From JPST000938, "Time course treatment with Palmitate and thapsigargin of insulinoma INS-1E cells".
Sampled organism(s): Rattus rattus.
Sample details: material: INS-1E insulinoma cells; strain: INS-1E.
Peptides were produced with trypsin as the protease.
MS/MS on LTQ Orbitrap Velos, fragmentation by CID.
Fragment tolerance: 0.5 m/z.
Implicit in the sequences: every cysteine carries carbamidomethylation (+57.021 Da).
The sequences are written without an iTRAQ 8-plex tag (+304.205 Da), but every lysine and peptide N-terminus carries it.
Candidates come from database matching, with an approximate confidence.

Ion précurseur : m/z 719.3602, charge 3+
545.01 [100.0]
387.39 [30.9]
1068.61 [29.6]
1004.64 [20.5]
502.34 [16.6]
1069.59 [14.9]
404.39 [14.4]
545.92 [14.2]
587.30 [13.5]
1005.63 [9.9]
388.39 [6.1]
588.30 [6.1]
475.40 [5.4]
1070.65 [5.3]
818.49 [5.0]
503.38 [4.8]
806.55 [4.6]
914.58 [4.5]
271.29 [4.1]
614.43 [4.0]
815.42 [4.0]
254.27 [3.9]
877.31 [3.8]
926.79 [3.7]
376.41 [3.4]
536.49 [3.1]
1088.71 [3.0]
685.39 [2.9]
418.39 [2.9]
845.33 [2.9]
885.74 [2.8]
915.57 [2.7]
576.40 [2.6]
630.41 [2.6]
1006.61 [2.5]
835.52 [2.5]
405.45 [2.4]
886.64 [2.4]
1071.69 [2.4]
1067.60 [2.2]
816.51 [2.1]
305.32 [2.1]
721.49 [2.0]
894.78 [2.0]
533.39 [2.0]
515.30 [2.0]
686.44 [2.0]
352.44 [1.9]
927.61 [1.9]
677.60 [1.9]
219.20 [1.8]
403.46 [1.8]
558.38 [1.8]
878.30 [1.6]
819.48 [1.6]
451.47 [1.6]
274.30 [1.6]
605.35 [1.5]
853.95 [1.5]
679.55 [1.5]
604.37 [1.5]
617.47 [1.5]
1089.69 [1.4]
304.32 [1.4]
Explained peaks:
  545.01 y8++
  387.39 y3
  1068.61 b7
  502.34 y4
  1069.59 b7 M+1
  404.39 b1
  388.39 y3 M+1
  475.40 b2
  818.49 y6-NH3
  503.38 y4 M+1
  806.55 b5
  376.41 a1
  1088.71 y8
  418.39 y6++
  576.40 b3
  835.52 y6
  405.45 b1 M+1
  819.48 y6-NH3 M+1
  1089.69 y8 M+1
Suggested sequence: VATTEM[+15.9949]DPRW[+31.9898]DDLVR - 0.90
Elemental formula: C84[13C]7H146N25[15N]O32S | Theoretical neutral mass: 2155.0522 Da | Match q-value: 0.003 | Source protein: RCG25289 (Epm2aip1, A6I3J2) | Protein positions: 587-601 | Residues the ladder does not order: T4-E5, M6-D7, P8-R9, W10-D11, L13-R15